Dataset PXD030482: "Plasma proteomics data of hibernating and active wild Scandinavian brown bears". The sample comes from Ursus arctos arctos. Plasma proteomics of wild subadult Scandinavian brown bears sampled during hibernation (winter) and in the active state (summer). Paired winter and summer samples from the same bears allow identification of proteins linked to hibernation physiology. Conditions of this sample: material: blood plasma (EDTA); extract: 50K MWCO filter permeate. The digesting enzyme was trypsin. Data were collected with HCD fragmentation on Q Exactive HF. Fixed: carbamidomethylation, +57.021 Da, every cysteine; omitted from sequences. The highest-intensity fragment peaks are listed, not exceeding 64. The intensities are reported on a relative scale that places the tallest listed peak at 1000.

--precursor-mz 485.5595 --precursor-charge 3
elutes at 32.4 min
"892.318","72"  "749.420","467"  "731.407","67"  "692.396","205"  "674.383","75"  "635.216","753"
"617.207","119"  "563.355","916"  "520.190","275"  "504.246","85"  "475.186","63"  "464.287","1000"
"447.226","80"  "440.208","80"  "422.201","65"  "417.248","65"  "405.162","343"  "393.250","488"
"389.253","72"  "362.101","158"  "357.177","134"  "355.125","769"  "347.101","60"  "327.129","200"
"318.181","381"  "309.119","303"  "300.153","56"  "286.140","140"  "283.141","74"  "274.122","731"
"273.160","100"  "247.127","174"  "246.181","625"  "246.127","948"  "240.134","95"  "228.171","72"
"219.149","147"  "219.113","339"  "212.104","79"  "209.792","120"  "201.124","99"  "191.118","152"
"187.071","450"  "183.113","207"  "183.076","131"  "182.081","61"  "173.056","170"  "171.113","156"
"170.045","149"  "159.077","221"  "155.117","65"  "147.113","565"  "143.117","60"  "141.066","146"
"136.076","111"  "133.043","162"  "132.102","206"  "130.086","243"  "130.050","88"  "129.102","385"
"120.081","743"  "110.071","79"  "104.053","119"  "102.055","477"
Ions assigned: 147.113 y1; 246.181 y2; 393.250 y3; 464.287 y4; 563.355 y5; 692.396 y6; 749.420 y7; 274.122 b2; 405.162 b3; 520.190 b4; 635.216 b5; 892.318 b8; 129.102 y1-H2O; 130.086 y1-NH3; 228.171 y2-H2O; 674.383 y6-H2O; 731.407 y7-H2O; 617.207 b5-H2O; 133.043 a1; 246.127 a2; 143.117 int. VA-CO; 159.077 int. DA-CO; 171.113 int. VA; 187.071 int. DA; 191.118 int. AF-CO; 219.113 int. AF; 286.140 int. GEV; 300.153 int. EVA; 318.181 int. VAF; 357.177 int. AGEV; 362.101 int. MDD; 417.248 int. VAFV; 447.226 int. EVAF; 475.186 int. LMDD; 102.055 immonium E; 104.053 immonium M; 120.081 immonium F
ID: CLMDDAGEVAFVK
Conf.: very high
Modified residues: only the fixed ones
Formula: C62H99N15O21S2
Error: -1.0 ppm
Explained intensity: 76%
Bond coverage: 11 of 12
Precursor neutral mass: 1453.657 Da
Residues the ladder does not order: C1-L2